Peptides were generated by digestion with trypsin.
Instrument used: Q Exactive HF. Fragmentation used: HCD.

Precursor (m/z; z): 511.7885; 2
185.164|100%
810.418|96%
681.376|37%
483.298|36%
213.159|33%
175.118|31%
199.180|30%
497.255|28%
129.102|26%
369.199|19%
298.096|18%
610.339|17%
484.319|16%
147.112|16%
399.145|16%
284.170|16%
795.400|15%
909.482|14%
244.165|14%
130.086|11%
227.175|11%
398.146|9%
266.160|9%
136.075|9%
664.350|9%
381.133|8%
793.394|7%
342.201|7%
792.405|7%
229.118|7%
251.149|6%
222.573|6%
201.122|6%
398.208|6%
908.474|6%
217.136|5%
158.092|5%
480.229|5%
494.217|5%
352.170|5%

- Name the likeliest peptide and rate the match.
  LVEALQGHR, probability 99%

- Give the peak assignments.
  175.118 (y1), 369.199 (y3), 497.255 (y4), 610.339 (y5), 681.376 (y6), 810.418 (y7), 909.482 (y8), 213.159 (b2), 342.201 (b3), 158.092 (y1-NH3), 352.170 (y3-NH3), 480.229 (y4-NH3), 664.350 (y6-NH3), 792.405 (y7-H2O), 793.394 (y7-NH3), 185.164 (a2), 201.122 (VE-CO internal), 229.118 (VE internal)